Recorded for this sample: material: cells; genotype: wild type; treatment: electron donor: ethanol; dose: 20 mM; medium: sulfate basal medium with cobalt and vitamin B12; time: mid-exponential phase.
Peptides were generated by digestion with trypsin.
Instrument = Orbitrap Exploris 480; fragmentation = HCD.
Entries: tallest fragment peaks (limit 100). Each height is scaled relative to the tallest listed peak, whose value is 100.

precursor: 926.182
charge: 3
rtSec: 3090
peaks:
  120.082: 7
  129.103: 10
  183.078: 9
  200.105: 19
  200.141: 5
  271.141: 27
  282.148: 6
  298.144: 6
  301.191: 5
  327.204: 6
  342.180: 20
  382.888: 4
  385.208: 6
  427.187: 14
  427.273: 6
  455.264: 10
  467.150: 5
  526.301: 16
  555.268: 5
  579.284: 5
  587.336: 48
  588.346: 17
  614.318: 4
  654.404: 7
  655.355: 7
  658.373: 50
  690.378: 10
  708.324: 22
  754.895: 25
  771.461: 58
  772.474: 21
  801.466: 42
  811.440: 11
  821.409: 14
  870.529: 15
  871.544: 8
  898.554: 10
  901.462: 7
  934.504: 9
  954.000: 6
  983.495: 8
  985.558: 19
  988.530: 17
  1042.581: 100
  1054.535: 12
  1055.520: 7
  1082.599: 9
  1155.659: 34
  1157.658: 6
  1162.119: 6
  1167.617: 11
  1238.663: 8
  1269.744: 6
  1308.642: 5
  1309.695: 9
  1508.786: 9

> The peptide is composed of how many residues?
A total of 27 residues.

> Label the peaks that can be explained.
y10 at 1042.58 | y7 at 771.46 | y6 at 658.37 | y5 at 587.34 | b8 at 801.47 | y11 at 1155.66 | b3 at 271.14 | b15^2 at 754.90 | b4 at 342.18 | b2 at 200.11 | y9 at 985.56 | y19^2 at 988.53 | b6 at 526.30 | y8 at 870.53 | int PEAE at 427.19 | b16^2 at 811.44 | b5 at 455.26 | b14^2 at 690.38 | b2-NH3 at 183.08 | b15 at 1508.79 | b11 at 1082.60 | b7 at 654.40 | imm F at 120.08 | int AALA at 327.20 | int PEA at 298.14 | int PPS at 282.15 | int IGDV at 385.21 | b19^2 at 954.00 | int PPSPEA at 579.28 | int AK at 200.14

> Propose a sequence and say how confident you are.
AQAALAKFPPSPEAELIGDVLAPMLAR
Match confidence: 0.99

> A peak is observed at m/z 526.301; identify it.
The ion b6 accounts for m/z 526.301: the first 6 residues (AQAALA), charge 1+.

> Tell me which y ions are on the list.
y5, y6, y7, y8, y9, y10, y11 and y19.

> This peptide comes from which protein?
Octaprenyl-diphosphate synthase (C3Y92_04065, A0A4P6HYN6, Solidesulfovibrio carbinolicus), residues 294 to 320.

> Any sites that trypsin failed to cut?
After K7; 1 in total.